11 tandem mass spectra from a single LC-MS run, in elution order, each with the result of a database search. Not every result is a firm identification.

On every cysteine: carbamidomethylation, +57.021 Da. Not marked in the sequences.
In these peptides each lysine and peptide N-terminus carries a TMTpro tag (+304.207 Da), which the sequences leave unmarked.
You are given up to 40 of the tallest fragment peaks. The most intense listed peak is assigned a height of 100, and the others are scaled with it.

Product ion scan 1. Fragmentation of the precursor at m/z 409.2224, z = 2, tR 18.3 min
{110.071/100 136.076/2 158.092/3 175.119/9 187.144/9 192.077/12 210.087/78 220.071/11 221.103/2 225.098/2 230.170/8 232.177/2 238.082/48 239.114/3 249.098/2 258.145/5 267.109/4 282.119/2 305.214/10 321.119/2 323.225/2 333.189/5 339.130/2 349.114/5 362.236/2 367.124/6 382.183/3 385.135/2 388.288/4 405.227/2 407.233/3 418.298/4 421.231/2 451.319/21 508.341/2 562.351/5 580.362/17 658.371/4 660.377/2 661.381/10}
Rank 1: none found

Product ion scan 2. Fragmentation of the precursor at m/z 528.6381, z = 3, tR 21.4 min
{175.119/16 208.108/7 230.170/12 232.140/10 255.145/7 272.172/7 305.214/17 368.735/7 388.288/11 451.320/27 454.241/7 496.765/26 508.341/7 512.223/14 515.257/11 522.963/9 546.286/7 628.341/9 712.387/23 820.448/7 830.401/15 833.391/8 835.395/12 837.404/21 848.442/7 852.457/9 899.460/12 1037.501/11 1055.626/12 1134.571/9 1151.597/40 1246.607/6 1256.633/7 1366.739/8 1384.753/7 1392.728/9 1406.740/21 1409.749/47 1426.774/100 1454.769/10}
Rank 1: not identified

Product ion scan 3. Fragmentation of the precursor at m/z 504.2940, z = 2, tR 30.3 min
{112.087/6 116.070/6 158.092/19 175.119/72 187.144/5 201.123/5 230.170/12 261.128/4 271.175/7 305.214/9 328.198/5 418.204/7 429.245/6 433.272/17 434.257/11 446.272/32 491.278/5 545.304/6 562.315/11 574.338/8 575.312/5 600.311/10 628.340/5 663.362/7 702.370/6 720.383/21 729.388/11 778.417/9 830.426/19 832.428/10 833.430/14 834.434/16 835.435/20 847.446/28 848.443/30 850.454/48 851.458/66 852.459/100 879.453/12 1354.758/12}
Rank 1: EGATGLR [probable, 90%]
Precursor error: +0.2 ppm
Labelled peaks:
{112.087/6[immonium R-NH3] 116.070/6[n/a] 158.092/19[y1-NH3] 175.119/72[y1] 187.144/5[n/a] 201.123/5[n/a] 230.170/12[n/a] 261.128/4[n/a] 271.175/7[y2-NH3] 305.214/9[tag ion] 328.198/5[y3-NH3] 418.204/7[n/a] 429.245/6[y4-NH3] 433.272/17[n/a] 434.257/11[b1] 446.272/32[y4] 491.278/5[b2] 545.304/6[n/a] 562.315/11[b3] 574.338/8[n/a] 575.312/5[n/a] 600.311/10[n/a] 628.340/5[n/a] 663.362/7[b4] 702.370/6[b5-H2O] 720.383/21[b5] 729.388/11[n/a] 778.417/9[n/a] 830.426/19[n/a] 832.428/10[n/a] 833.430/14[n/a] 834.434/16[n/a] 835.435/20[n/a] 847.446/28[n/a] 848.443/30[n/a] 850.454/48[n/a] 851.458/66[n/a] 852.459/100[n/a] 879.453/12[n/a] 1354.758/12[n/a]}

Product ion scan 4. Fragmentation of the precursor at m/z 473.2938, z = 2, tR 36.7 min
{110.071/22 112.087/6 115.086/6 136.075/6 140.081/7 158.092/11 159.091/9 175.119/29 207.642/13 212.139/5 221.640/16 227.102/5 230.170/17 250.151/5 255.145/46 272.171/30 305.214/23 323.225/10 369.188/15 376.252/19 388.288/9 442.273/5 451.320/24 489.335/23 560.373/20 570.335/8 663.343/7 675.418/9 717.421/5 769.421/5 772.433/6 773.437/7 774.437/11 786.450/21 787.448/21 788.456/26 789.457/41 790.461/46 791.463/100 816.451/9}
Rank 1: ALAGGPR [likely, 65%] or something unlisted [unlikely, 35%]
Labelled peaks:
{110.071/22[n/a] 112.087/6[immonium R-NH3] 115.086/6[n/a] 136.075/6[n/a] 140.081/7[n/a] 158.092/11[y1-NH3] 159.091/9[n/a] 175.119/29[y1] 207.642/13[n/a] 212.139/5[n/a] 221.640/16[n/a] 227.102/5[n/a] 230.170/17[n/a] 250.151/5[n/a] 255.145/46[y2-NH3] 272.171/30[y2] 305.214/23[tag ion] 323.225/10[n/a] 369.188/15[y4-NH3] 376.252/19[b1] 388.288/9[n/a] 442.273/5[n/a] 451.320/24[n/a] 489.335/23[b2] 560.373/20[b3] 570.335/8[y6] 663.343/7[n/a] 675.418/9[n/a] 717.421/5[n/a] 769.421/5[n/a] 772.433/6[n/a] 773.437/7[n/a] 774.437/11[n/a] 786.450/21[n/a] 787.448/21[n/a] 788.456/26[n/a] 789.457/41[n/a] 790.461/46[n/a] 791.463/100[n/a] 816.451/9[n/a]}

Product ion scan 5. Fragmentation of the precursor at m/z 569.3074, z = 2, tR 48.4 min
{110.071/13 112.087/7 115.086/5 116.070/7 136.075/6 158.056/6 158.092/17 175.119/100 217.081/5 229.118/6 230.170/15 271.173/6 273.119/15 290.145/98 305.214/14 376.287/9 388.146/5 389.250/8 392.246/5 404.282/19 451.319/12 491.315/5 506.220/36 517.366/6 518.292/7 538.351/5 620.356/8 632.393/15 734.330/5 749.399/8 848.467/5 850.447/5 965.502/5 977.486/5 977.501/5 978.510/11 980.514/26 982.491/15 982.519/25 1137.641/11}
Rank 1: VSLEDDR [possible, 50%] or something unlisted [possible, 50%]
Labelled peaks:
{110.071/13[n/a] 112.087/7[immonium R-NH3] 115.086/5[n/a] 116.070/7[n/a] 136.075/6[n/a] 158.056/6[n/a] 158.092/17[y1-NH3] 175.119/100[y1] 217.081/5[n/a] 229.118/6[n/a] 230.170/15[n/a] 271.173/6[n/a] 273.119/15[y2-NH3] 290.145/98[y2] 305.214/14[tag ion] 376.287/9[a1] 388.146/5[y3-NH3] 389.250/8[n/a] 392.246/5[n/a] 404.282/19[b1] 451.319/12[n/a] 491.315/5[b2] 506.220/36[n/a] 517.366/6[n/a] 518.292/7[n/a] 538.351/5[n/a] 620.356/8[n/a] 632.393/15[n/a] 734.330/5[y6] 749.399/8[n/a] 848.467/5[b5] 850.447/5[n/a] 965.502/5[n/a] 977.486/5[n/a] 977.501/5[n/a] 978.510/11[n/a] 980.514/26[n/a] 982.491/15[n/a] 982.519/25[n/a] 1137.641/11[n/a]}
Likely also present: SVEETLR/2 at m/z 569.33, with 389.25 is y3; 518.29 is y4; 620.36 is b3; 749.40 is b4; 850.45 is b5

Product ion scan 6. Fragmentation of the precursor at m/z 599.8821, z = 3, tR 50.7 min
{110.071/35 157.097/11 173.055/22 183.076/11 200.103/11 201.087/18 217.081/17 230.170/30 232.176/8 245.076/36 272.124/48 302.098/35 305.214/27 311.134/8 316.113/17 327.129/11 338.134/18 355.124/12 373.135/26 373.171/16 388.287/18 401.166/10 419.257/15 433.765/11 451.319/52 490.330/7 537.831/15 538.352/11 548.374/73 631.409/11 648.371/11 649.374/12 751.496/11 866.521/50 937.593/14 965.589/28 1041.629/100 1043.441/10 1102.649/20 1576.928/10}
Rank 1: not identified

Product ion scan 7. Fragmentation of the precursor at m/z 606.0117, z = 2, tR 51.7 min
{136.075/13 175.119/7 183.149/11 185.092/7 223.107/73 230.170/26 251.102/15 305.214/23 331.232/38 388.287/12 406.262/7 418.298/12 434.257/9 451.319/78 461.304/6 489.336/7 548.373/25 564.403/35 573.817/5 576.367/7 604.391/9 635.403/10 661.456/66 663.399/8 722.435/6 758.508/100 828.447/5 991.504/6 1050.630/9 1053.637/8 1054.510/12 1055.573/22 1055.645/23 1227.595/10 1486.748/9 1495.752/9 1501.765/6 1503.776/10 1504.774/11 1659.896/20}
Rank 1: unknown

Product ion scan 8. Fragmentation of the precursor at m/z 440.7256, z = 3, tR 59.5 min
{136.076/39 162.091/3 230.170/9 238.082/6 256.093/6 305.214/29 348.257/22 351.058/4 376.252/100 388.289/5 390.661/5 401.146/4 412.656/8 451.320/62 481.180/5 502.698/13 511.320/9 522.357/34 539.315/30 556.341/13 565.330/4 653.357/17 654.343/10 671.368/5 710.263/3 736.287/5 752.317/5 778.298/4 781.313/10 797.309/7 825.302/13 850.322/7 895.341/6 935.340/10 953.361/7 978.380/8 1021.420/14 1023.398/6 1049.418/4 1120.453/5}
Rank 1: no confident match

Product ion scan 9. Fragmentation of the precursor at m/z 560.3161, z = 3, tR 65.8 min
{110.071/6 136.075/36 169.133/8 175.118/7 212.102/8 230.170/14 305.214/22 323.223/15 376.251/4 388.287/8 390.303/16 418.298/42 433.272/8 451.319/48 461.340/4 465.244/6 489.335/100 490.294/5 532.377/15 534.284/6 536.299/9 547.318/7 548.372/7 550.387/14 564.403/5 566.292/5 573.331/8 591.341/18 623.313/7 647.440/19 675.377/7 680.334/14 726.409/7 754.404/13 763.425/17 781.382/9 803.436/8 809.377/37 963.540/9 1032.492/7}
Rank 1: QGTYYDPVK [probable, 90%]
Precursor error: +2.5 ppm
Labelled peaks:
{110.071/6[n/a] 136.075/36[immonium Y] 169.133/8[n/a] 175.118/7[n/a] 212.102/8[n/a] 230.170/14[n/a] 305.214/22[tag ion] 323.223/15[n/a] 376.251/4[n/a] 388.287/8[n/a] 390.303/16[n/a] 418.298/42[n/a] 433.272/8[b1] 451.319/48[y1] 461.340/4[n/a] 465.244/6[n/a] 489.335/100[n/a] 490.294/5[b2] 532.377/15[y2-H2O] 534.284/6[n/a] 536.299/9[n/a] 547.318/7[n/a] 548.372/7[n/a] 550.387/14[y2] 564.403/5[n/a] 566.292/5[n/a] 573.331/8[b3-H2O] 591.341/18[b3] 623.313/7[n/a] 647.440/19[y3] 675.377/7[n/a] 680.334/14[n/a] 726.409/7[a4] 754.404/13[b4] 763.425/17[n/a] 781.382/9[n/a] 803.436/8[n/a] 809.377/37[n/a] 963.540/9[n/a] 1032.492/7[b6]}

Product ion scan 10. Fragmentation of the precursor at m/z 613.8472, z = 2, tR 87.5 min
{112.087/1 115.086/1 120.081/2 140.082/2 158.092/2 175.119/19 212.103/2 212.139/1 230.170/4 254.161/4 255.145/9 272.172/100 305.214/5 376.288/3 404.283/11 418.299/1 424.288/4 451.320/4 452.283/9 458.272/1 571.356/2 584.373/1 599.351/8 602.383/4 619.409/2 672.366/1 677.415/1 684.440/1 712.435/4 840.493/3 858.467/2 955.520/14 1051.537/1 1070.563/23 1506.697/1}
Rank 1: FFLQDPR [probable, 90%]
Precursor error: +1.5 ppm
Labelled peaks:
{112.087/1[immonium R-NH3] 115.086/1[n/a] 120.081/2[immonium F] 140.082/2[n/a] 158.092/2[y1-NH3] 175.119/19[y1] 212.103/2[n/a] 212.139/1[n/a] 230.170/4[n/a] 254.161/4[y2-H2O] 255.145/9[y2-NH3] 272.172/100[y2] 305.214/5[tag ion] 376.288/3[n/a] 404.283/11[n/a] 418.299/1[n/a] 424.288/4[a1] 451.320/4[n/a] 452.283/9[b1] 458.272/1[n/a] 571.356/2[a2] 584.373/1[n/a] 599.351/8[b2] 602.383/4[n/a] 619.409/2[n/a] 672.366/1[n/a] 677.415/1[n/a] 684.440/1[a3] 712.435/4[b3] 840.493/3[b4] 858.467/2[n/a] 955.520/14[b5] 1051.537/1[n/a] 1070.563/23[n/a] 1506.697/1[n/a]}

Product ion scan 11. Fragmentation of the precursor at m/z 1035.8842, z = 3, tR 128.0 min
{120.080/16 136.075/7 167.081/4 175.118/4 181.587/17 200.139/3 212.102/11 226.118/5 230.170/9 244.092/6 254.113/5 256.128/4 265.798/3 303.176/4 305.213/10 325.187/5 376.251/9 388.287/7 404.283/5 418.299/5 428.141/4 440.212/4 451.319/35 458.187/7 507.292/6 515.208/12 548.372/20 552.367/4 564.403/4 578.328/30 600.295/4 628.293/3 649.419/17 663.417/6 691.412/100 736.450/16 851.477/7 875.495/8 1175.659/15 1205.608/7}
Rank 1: unknown
Some peaks fit a peptide that may have been co-isolated: AMALPSSGEGLAFFTFPNIDSPTK/3 at m/z 1036.22, with 451.32 is y1; 507.29 is b2; 552.37 is y2; 578.33 is b3; 649.42 is y3; 691.41 is b4; 736.45 is y4; 851.48 is y5; 875.50 is b6; 1175.66 is y8; 1205.61 is b10

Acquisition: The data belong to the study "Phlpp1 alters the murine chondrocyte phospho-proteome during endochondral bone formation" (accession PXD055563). The material is from Mus musculus. Recorded for this sample: material: chondrocytes; extract: total protein (unenriched); fraction: 04. The peptides result from digestion with trypsin. Run on Orbitrap Fusion Lumos.